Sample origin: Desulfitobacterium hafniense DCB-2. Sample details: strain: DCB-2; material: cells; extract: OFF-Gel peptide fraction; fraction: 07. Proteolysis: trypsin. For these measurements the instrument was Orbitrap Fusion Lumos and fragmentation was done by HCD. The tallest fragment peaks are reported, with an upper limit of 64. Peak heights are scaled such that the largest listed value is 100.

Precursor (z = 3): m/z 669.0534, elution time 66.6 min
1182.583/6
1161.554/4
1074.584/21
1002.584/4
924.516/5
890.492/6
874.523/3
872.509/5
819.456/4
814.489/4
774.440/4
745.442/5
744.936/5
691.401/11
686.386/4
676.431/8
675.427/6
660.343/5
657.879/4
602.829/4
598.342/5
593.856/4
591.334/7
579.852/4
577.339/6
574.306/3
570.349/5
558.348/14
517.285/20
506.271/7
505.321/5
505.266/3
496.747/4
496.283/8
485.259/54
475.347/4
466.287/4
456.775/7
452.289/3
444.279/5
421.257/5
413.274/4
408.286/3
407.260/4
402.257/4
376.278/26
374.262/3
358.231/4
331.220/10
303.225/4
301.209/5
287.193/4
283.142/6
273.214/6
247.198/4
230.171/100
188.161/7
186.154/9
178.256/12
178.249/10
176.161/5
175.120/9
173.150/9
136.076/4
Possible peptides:
  [TMT6plex]-TADGK[TMT6plex]PSAQWEK[TMT6plex] (confidence 99%)
PTMs: a TMT 6/10/11-plex tag on the N-terminus, a TMT 6/10/11-plex tag on K5 and a TMT 6/10/11-plex tag on K12 | Precursor error: +6.7 ppm | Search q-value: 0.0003 | Protein: Methionine aminopeptidase (map, B8FQ36) | Location: 266-277 | Precursor neutral mass: 2004.138 Da
Fragment assignments: tag ion = 230.171 | a1 = 303.225 | b1 = 331.220 | a2 = 374.262 | y1 = 376.278 | b2 = 402.257 | b5++ = 466.287 | y2 = 505.321 | b3 = 517.285 | b4 = 574.306 | b9++ = 657.879 | y3 = 691.401 | y9++ = 744.936 | y9++ 13C = 745.442 | y4 = 819.456 | y5 = 890.492 | y7 = 1074.584